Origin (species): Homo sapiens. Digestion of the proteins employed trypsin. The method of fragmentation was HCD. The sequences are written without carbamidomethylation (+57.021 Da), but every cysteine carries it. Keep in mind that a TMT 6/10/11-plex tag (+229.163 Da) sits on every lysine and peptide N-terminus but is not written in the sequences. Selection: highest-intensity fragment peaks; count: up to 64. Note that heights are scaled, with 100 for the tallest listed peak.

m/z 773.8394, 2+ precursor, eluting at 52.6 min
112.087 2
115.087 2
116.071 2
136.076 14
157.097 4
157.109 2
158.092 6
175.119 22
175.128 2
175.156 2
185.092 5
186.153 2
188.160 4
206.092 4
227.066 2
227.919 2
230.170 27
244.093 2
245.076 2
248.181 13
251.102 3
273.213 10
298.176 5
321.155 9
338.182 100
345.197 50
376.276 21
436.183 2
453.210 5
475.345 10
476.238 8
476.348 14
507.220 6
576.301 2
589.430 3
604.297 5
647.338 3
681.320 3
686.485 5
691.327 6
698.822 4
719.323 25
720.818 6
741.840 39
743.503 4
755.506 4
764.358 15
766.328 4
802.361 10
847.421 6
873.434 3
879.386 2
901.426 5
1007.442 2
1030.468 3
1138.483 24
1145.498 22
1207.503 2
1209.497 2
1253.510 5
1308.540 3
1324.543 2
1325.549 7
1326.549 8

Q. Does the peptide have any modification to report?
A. Yes, this peptide carries deamidation on N1 and oxidation on M5.

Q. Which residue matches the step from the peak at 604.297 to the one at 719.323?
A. Peak-to-peak difference 115.026; matches aspartate (D), residue mass 115.027.

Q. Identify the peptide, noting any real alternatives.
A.
* N[+0.9840]MQDM[+15.9949]VEDYR, high

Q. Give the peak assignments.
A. Imm-R-NH3 112.09 | Imm-Y 136.08 | y1-H2O+ 157.11 | y1-NH3+ 158.09 | y1+ 175.12 | int(ED-H2O) 227.07 | intact tag 230.17 | int(QD) 244.09 | int(ED) 245.08 | y2-NH3+ 321.16 | y2+ 338.18 | b1+ 345.20 | y3-NH3+ 436.18 | y3+ 453.21 | b2+ 476.24 | a3+ 576.30 | b3+ 604.30 | y5+ 681.32 | a4+ 691.33 | b4+ 719.32 | precursor-CH4SO++ 741.84 | y6-CH4SO+ 764.36 | b5-CH4SO+ 802.36 | y7-CH4SO+ 879.39 | b6-CH4SO+ 901.43 | y8-CH4SO+ 1007.44 | b7-CH4SO+ 1030.47 | y9-CH4SO+ 1138.48 | b8-CH4SO+ 1145.50 | b8+ 1209.50